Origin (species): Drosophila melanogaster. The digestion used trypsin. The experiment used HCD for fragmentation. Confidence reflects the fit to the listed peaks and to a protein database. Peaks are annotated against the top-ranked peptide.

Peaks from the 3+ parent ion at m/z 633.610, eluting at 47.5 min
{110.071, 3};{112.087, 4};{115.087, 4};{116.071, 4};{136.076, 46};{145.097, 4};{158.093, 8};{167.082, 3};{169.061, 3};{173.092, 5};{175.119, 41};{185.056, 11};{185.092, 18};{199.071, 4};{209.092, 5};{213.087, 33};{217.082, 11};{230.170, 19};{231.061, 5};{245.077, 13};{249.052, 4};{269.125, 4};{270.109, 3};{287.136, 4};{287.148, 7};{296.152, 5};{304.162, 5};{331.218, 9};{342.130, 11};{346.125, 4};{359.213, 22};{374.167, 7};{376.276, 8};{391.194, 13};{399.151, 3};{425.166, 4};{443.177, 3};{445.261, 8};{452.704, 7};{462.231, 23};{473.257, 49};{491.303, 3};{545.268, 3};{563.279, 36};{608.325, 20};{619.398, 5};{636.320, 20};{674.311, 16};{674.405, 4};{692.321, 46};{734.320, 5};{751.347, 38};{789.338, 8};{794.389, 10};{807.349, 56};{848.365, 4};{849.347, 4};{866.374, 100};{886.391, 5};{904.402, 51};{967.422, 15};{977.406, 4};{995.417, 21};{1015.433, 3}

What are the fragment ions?
ion	m/z
y1 +R	175.119
y2 +E	304.162
y3 +S	391.194
y4 +A	462.231
y5 +T	563.279
y6 +E	692.321
y7 +D	807.349
y8 +P	904.402
y8++	452.704
b1 +(tmt)-E	359.213
b2 +N	473.257
b3 +Y	636.320
b4 +D	751.347
b5 +D	866.374
b6 +E	995.417
y1-NH3	158.093
y2-NH3	287.136
y3-NH3	374.167
y5-H2O	545.268
y6-H2O	674.311
y7-H2O	789.338
y8-H2O	886.391
y9-H2O	1015.433
b4-NH3	734.320
b5-H2O	848.365
b5-NH3	849.347
b6-H2O	977.406
a1	331.218
a2	445.261
a3	608.325
a6	967.422
internal TA-CO	145.097
internal TA	173.092
internal PD-CO	185.092
internal SE-H2O	199.071
internal PD	213.087
internal SE	217.082
internal DD	231.061
internal DE	245.077
internal DEP	342.130
internal DET	346.125
internal PDET	443.177
imm. R-NH3	112.087
imm. Y	136.076
intact tag	230.170

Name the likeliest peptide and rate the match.
(tmt)-ENYDDEPDETASER [99%]

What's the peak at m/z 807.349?
Peak at m/z 807.349, assigned y7: the last 7 residues (DETASER), charge 1+.